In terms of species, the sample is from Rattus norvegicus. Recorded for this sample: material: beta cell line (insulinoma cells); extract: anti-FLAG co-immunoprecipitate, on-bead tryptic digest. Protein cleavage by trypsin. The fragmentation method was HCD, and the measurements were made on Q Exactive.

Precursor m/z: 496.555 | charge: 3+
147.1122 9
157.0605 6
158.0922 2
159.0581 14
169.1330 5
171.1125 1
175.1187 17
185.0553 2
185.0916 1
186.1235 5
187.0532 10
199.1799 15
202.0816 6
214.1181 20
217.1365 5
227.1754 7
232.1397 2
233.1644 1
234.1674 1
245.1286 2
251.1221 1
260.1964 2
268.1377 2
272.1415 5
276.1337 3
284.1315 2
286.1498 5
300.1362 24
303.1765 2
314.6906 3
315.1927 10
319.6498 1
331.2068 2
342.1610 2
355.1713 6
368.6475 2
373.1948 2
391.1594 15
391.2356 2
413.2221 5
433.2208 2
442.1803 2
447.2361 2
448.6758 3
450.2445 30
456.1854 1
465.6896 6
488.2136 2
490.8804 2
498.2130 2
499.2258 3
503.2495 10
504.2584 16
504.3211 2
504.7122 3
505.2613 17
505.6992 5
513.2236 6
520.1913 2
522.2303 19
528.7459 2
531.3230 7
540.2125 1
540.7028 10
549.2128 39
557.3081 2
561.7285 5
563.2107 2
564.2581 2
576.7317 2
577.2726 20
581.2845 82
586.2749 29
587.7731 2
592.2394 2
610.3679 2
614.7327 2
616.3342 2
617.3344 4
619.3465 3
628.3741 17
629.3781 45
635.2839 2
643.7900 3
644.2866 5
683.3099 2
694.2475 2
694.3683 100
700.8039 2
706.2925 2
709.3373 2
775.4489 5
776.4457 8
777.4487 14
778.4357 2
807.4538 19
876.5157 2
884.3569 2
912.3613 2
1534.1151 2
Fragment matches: y1 +K = 147.1122; y2 +L = 260.1964; y3 +M = 391.2356; y9^2 = 488.2136; y11^2 +PV = 586.2749; y12^2 +D = 643.7900; y13^2 +N = 700.8039; b2 +SN = 202.0816; b5 +DPV = 513.2236; y10-H2O^2 = 528.7459; y11-H2O^2 = 577.2726; b2-NH3 = 185.0553; precursor-NH3^3 = 490.8804
ID: SNDPVAAAFADMLK, carrying a calcium ion in place of two protons (+37.947 Da) at an undetermined site, probability 40%
Neutral mass: 1486.643 Da